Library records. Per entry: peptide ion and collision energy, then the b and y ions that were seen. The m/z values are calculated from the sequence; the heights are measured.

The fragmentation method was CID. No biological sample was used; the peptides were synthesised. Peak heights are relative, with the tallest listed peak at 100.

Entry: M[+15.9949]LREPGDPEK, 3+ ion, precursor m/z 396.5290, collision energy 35
187.11 10 y_3++ / 273.64 15 b_4++
322.17 35 b_5++ / 350.68 5 b_6++
373.21 100 y_3 / 408.19 50 b_7++
464.23 35 y_8++ / 488.24 10 y_4
521.24 30 b_9++ / 545.26 15 y_5
546.27 25 b_4 / 642.31 15 y_6

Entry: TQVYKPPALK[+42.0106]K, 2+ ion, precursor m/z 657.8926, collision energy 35
230.11 24 b_2 / 310.67 1 b_5++
317.22 6 y_2 / 329.18 23 b_3
412.27 3 y_7++ / 430.30 3 y_3
492.25 13 b_4 / 493.81 3 y_8++
501.34 1 y_4 / 543.34 21 y_9++
584.84 3 b_10++ / 598.39 6 y_5
607.37 3 y_10++ / 620.34 5 b_5
695.45 100 y_6 / 717.39 2 b_6
823.54 21 y_7 / 885.48 2 b_8
986.60 41 y_8 / 998.57 6 b_9
1085.67 26 y_9 / 1168.67 8 b_10

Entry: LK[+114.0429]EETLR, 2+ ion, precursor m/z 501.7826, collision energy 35
175.12 6 y_1 / 288.20 4 y_2
356.23 19 b_2 / 389.25 13 y_3
445.24 39 y_6++ / 485.27 14 b_3
518.29 18 y_4 / 614.31 8 b_4
647.34 100 y_5 / 715.36 2 b_5
828.45 4 b_6 / 889.47 4 y_6

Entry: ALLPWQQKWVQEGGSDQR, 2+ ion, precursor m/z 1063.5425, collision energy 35
303.18 7 y_2 / 505.24 1 y_4
562.26 1 y_5 / 581.34 1 b_5
619.28 13 y_6 / 709.40 2 b_6
748.32 7 y_7 / 754.41 2 b_12++
773.37 2 y_13++ / 837.46 5 b_7
854.94 2 b_15++ / 866.41 7 y_14++
876.38 14 y_8 / 914.94 100 y_15++
965.56 3 b_8 / 971.48 23 y_16++
975.45 18 y_9 / 976.49 12 b_17++
1028.02 2 y_17++ / 1151.64 5 b_9
1161.53 27 y_10 / 1250.70 6 b_10
1289.62 12 y_11 / 1378.76 2 b_11
1417.68 7 y_12 / 1507.81 4 b_12
1545.74 3 y_13 / 1731.82 1 y_14
1823.91 13 b_16 / 1828.87 3 y_15

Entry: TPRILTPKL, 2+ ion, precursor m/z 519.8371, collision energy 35
199.11 1 b_2 / 260.20 6 y_2
355.21 2 b_3 / 357.25 31 y_3
390.24 7 b_7++ / 420.79 1 y_7++
454.29 22 b_8++ / 458.30 7 y_4
468.29 3 b_4 / 469.31 3 y_8++
581.38 24 b_5 / 682.42 100 b_6
684.47 2 y_6 / 779.48 2 b_7
907.57 3 b_8

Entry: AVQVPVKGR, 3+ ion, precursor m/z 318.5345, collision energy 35
171.11 45 b_2 / 278.68 8 y_5++
299.17 5 b_3 / 328.22 26 y_6++
392.25 100 y_7++ / 398.24 1 b_4
441.78 28 y_8++ / 556.36 12 y_5

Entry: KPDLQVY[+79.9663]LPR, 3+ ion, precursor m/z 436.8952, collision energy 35
175.12 3 y_1 / 193.13 4 y_3++
226.15 7 b_2 / 272.17 41 y_2
291.67 42 b_5++ / 314.65 18 y_4++
341.18 34 b_3 / 364.18 65 y_5++
385.26 32 y_3 / 428.21 23 y_6++
454.27 28 b_4 / 462.71 31 b_7++
484.75 3 y_7++ / 519.26 11 b_8++
542.27 4 y_8++ / 567.78 1 b_9++
582.32 81 b_5 / 590.79 3 y_9++
628.29 100 y_4 / 681.39 15 b_6
727.35 36 y_5 / 924.42 6 b_7

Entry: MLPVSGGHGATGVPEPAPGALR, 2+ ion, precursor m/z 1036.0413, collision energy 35
416.26 1 y_4 / 513.31 11 y_5
582.80 2 b_13++ / 642.33 2 b_7
681.40 37 y_7 / 715.38 6 y_15++
743.89 2 y_16++ / 772.40 4 y_17++
779.39 14 b_8 / 810.45 2 y_8
815.92 13 y_18++ / 828.41 1 b_18++
836.41 6 b_9 / 892.44 3 b_20++
907.50 96 y_9 / 913.98 100 y_20++
970.52 5 y_21++ / 1006.57 7 y_10
1008.49 9 b_11 / 1063.59 11 y_11
1065.51 6 b_12 / 1164.64 69 y_12
1235.67 8 y_13 / 1292.70 23 y_14
1390.68 16 b_15 / 1429.75 5 y_15
1486.78 3 y_16 / 1487.73 4 b_16
1543.80 5 y_17 / 1558.77 9 b_17
1630.83 5 y_18 / 1729.90 1 y_19
1826.95 2 y_20 / 1896.96 2 b_21

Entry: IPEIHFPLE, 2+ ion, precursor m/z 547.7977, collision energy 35
211.14 5 b_2 / 261.14 2 y_2
340.19 2 b_3 / 358.20 16 y_3
369.20 1 b_6++ / 417.73 16 b_7++
453.27 1 b_4 / 474.27 26 b_8++
491.26 100 y_8++ / 505.27 12 y_4
590.33 8 b_5 / 642.32 3 y_5
737.40 21 b_6 / 755.41 3 y_6
834.45 6 b_7 / 884.45 8 y_7
947.53 8 b_8 / 981.50 12 y_8

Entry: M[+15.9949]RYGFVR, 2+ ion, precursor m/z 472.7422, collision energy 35
175.12 68 y_1 / 262.62 6 b_4++
274.19 7 y_2 / 304.14 10 b_2
321.17 1 y_5++ / 336.15 4 b_5++
385.69 5 b_6++ / 399.22 10 y_6++
421.26 6 y_3 / 467.21 2 b_3
478.28 21 y_4 / 524.23 4 b_4
641.34 84 y_5 / 671.30 30 b_5
770.37 100 b_6 / 797.44 5 y_6

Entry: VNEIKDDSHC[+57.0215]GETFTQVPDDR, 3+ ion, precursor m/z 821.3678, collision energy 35
290.15 41 y_2 / 343.16 13 b_3
405.17 3 y_3 / 456.25 9 b_4
489.24 1 y_8++ / 502.23 80 y_4
519.75 7 b_9++ / 584.34 5 b_5
599.76 9 b_10++ / 601.29 31 y_5
604.28 1 y_10++ / 628.27 6 b_11++
632.79 3 y_11++ / 692.79 37 b_12++
699.37 9 b_6 / 712.81 12 y_12++
729.35 33 y_6 / 743.32 22 b_13++
781.34 7 y_13++ / 814.39 18 b_7
824.85 2 y_14++ / 830.40 39 y_7
867.38 16 b_15++ / 882.37 12 y_15++
901.43 4 b_8 / 931.40 47 b_16++
939.88 12 y_16++ / 977.47 29 y_8
980.94 100 b_17++ / 1003.93 39 y_17++
1029.47 5 b_18++ / 1038.49 20 b_9
1060.47 26 y_18++ / 1078.52 41 y_9
1086.98 69 b_19++ / 1124.99 17 y_19++
1144.49 17 b_20++ / 1182.01 3 y_20++
1198.52 1 b_10 / 1207.56 5 y_10
1255.54 3 b_11 / 1264.58 16 y_11
1384.58 5 b_12 / 1424.61 5 y_12
1485.63 3 b_13 / 1632.70 1 b_14
1648.70 1 y_14

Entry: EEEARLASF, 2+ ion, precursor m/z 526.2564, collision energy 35
166.09 36 y_1 / 253.12 100 y_2
259.09 4 b_2 / 324.16 9 y_3
388.14 4 b_3 / 397.21 4 y_7++
400.20 3 b_7++ / 437.24 14 y_4
443.72 33 b_8++ / 459.17 3 b_4
593.34 17 y_5 / 615.27 4 b_5
664.38 9 y_6 / 728.36 4 b_6
793.42 13 y_7 / 799.39 28 b_7
886.43 15 b_8 / 922.46 3 y_8

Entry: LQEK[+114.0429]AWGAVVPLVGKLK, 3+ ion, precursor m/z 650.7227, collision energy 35
242.15 7 b_2 / 260.20 2 y_2
371.19 5 b_3 / 377.76 28 y_7++
388.29 2 y_3 / 427.30 14 y_8++
435.73 1 b_6++ / 445.31 7 y_4
464.24 2 b_7++ / 476.83 4 y_9++
499.76 9 b_8++ / 512.35 4 y_10++
540.86 11 y_11++ / 544.38 9 y_5
549.29 24 b_9++ / 598.82 10 b_10++
613.33 18 b_4 / 633.90 15 y_12++
657.47 3 y_6 / 669.42 5 y_13++
684.37 9 b_5 / 703.89 8 b_12++
753.43 2 b_13++ / 754.52 100 y_7
781.94 3 b_14++ / 790.49 7 y_14++
845.99 8 b_15++ / 853.59 21 y_8
855.01 36 y_15++ / 870.45 6 b_6
902.53 4 b_16++ / 927.47 3 b_7
952.66 7 y_9 / 998.51 5 b_8
1023.69 1 y_10 / 1080.71 3 y_11
1097.57 10 b_9 / 1196.64 9 b_10